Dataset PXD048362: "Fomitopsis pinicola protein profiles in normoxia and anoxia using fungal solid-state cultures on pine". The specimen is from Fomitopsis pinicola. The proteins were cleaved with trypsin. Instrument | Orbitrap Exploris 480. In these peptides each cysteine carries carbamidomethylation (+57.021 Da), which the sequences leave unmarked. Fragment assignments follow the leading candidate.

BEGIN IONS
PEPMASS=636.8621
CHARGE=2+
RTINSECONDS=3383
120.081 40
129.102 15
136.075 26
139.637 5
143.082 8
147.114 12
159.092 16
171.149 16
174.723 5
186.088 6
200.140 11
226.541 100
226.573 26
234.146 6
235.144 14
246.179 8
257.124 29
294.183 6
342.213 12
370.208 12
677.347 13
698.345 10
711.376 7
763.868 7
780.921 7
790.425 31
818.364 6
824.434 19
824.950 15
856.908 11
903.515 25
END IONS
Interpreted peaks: 129.102 y1-H2O | 143.082 b2 | 147.114 y1 | 246.179 y2 | 257.124 b3 | 342.213 a4 | 370.208 b4 | 677.347 y7 | 790.425 y8 | 903.515 y9
Best match: AANILLSATGDVK, 0.99
Modifications: none
Chemical formula: C55H97N15O19
Explained intensity: 32%
Precursor neutral mass: 1271.710 Da
Residues whose order the peaks leave open: S7-D11